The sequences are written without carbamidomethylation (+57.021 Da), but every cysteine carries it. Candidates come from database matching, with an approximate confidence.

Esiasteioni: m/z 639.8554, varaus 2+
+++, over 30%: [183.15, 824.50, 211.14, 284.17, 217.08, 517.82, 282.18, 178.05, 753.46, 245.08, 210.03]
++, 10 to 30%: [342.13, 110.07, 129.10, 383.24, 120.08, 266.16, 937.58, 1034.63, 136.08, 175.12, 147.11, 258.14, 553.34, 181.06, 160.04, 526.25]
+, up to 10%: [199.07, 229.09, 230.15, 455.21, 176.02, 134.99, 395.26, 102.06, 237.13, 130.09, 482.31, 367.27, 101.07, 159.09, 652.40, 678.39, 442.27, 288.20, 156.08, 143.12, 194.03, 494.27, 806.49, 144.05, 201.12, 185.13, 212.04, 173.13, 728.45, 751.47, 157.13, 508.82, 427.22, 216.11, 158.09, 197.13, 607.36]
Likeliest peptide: DEPLALSAVVHK
Est. probability: 0.99
PTMs: none
Bonds covered: 9 of 11
Residues the ladder does not order: D1-E2, L6-S7
Fragment annotation:
Imm-E	102.06
Imm-H	110.07
y1-18	129.10
y1-17	130.09
y1	147.11
int(LA-28)	157.13
int(LS-28)	173.13
int(PL-28)	183.15
int(LA)	185.13
int(LS)	201.12
int(PL)	211.14
a2	217.08
int(VH)	237.13
b2	245.08
int(SAV)	258.14
y2-18	266.16
int(PLA)	282.18
y2	284.17
b3	342.13
y3	383.24
int(PLAL)	395.26
a4	427.22
b4	455.21
y4	482.31
y10-18^2	508.82
y10^2	517.82
b5	526.25
y5	553.34
y7	753.46
y8-18	806.49
y8	824.50
y9	937.58
y10	1034.63

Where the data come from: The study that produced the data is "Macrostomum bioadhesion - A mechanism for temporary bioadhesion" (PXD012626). Derived from Macrostomum lignano. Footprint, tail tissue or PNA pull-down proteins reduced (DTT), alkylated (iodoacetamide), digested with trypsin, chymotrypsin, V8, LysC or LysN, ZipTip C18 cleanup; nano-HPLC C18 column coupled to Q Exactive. Recorded for this sample: strain: DV1; material: adhesive footprints. The proteins were cleaved with trypsin. Instrument: Q Exactive (fragmentation by HCD).